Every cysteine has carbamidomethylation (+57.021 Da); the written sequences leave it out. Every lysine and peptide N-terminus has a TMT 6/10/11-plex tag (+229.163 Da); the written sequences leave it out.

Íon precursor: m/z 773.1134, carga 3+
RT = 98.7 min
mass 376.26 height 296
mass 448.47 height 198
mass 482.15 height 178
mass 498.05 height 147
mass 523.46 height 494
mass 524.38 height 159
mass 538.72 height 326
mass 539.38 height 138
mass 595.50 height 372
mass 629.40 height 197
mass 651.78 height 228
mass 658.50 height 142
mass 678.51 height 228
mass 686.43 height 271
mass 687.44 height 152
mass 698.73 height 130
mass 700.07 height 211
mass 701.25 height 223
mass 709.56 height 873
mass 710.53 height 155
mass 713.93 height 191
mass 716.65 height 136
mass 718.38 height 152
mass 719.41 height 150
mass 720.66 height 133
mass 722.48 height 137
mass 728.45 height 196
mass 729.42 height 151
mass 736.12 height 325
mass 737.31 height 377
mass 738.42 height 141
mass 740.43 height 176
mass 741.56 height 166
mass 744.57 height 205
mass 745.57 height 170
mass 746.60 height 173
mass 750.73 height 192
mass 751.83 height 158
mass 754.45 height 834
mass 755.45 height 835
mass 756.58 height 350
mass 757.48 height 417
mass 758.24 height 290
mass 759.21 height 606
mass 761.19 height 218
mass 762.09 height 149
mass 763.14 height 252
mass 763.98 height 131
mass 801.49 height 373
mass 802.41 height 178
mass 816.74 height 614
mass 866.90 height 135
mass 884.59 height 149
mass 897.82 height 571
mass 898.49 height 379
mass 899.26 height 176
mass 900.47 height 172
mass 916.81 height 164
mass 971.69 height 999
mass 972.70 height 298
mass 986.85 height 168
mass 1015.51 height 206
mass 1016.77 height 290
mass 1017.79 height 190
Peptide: DHTPVALLLIDVDYFK - 99%
Calculated monoisotopic mass: 2316.3135 Da | Observed mass: 2316.318 Da
Identified fragments: 376.26 (y1), 523.46 (y2), 524.38 (y2 M+1), 538.72 (b8(2+)), 595.50 (b9(2+)), 686.43 (y3), 687.44 (y3 M+1), 709.56 (b11(2+)), 759.21 (b12(2+)), 801.49 (y4), 802.41 (y4 M+1), 816.74 (b13(2+)), 897.82 (b14(2+)), 971.69 (b15(2+)), 1015.51 (y6)

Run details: The sample was taken from Synechococcus elongatus PCC 7942 = FACHB-805. The study asks how the circadian clock controls glycogen metabolism in the cyanobacterium Synechococcus elongatus PCC 7942, focusing on rhythmic condensation of glycogen synthase GlgA. Cells collected at dawn and dusk were separated into insoluble pellet and soluble supernatant fractions, and their proteomes were compared by TMT-labelled quantitative proteomics. Sample conditions: strain: PCC 7942; time: dawn; extract: insoluble pellet fraction. Cleavage enzyme: trypsin. MS instrument: Orbitrap Fusion Lumos | fragmentation: CID. Fragment m/z values are accurate only to about 0.5.